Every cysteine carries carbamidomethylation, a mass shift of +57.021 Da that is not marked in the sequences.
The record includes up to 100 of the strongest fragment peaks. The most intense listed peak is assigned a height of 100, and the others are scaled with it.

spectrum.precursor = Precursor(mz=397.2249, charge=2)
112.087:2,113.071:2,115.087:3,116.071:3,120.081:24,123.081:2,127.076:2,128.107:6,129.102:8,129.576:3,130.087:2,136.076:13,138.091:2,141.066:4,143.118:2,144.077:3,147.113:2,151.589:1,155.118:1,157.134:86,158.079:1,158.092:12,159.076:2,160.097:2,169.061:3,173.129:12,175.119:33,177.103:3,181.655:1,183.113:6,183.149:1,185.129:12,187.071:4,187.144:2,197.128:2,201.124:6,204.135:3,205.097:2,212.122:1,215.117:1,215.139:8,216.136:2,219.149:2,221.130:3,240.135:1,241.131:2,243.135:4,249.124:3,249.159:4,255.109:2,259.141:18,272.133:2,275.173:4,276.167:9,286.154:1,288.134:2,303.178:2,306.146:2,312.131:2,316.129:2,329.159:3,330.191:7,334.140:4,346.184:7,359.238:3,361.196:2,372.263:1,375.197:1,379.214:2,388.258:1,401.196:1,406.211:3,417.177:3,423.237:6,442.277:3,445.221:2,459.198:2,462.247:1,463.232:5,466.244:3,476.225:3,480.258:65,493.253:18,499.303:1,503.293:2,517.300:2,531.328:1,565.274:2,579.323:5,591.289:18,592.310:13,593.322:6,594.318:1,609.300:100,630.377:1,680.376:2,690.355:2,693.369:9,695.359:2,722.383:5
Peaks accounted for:
* 147.113 = y1 +K
* 204.135 = y2 +G
* 275.173 = y3 +A
* 388.258 = y4 +I
* 517.300 = y5 +E
* 129.102 = y1-H2O
* 130.087 = y1-NH3
* 249.159 = a2
* 136.076 = immonium Y
Assignment: YLEIAGK, 90%; VTVFGNR with an M+1 precursor, 5%
PTMs: none | Chemical formula: C37H60N8O11 | Monoisotopic mass: 792.4382 Da | Error: -3.7 ppm | Explained intensity: 6% | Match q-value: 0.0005 | Species: Mycobacterium tuberculosis

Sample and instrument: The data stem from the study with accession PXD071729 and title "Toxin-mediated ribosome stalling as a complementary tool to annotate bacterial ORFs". Origin (species): Mycobacterium tuberculosis H37Rv. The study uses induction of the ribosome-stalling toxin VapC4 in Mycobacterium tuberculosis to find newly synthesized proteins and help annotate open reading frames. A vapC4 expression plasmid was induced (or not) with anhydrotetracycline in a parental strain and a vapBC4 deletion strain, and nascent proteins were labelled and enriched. enzyme=trypsin. Mass spectrometer used: Orbitrap Eclipse.